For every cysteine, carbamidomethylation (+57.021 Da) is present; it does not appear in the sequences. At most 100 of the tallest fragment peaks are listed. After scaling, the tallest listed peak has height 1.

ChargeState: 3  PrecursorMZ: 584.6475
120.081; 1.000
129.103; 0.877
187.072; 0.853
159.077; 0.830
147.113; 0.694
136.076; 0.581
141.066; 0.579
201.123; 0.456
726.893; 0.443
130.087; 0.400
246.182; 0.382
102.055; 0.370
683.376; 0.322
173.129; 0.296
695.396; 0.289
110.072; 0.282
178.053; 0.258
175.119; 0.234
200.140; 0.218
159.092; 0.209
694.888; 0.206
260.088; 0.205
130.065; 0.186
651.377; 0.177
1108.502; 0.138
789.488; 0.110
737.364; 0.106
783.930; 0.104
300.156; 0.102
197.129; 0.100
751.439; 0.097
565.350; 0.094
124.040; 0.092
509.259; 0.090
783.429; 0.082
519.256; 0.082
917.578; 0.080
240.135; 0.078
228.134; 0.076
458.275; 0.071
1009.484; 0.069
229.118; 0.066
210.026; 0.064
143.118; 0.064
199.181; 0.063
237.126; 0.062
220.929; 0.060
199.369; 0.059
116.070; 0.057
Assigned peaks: {"imm(E)": 102.055, "imm(F)": 120.081, "y1-H2O": 129.103, "y1-NH3": 130.087, "y1": 147.113, "a2": 159.077, "y3++": 173.129, "b2": 187.072, "internal LS": 201.123, "y2": 246.182, "internal SGD": 260.088, "b3": 300.156, "y12-CH4SO++": 651.377, "y12++": 683.376, "y13++": 726.893, "y14-CH4SO++": 751.439, "y14++": 783.429, "y14++ M+1": 783.930, "y7": 789.488, "y8": 917.578}
Potential peptides:
* GELSGDFEKLM(+15.99)LAVVK (confident, 99%)
Elemental formula: C78H130N18O25S
Calculated mass: 1750.9175 Da
Share of listed intensity explained: 63%
Bonds covered: 8 of 15

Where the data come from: Species listed for the study: Homo sapiens and Mus musculus. Recorded for this sample: material: iPSC-derived cardiomyocytes; time: day 12 of differentiation; extract: mitochondria-enriched protein extract. Peptides were produced with trypsin as the protease. Data were collected on Q Exactive.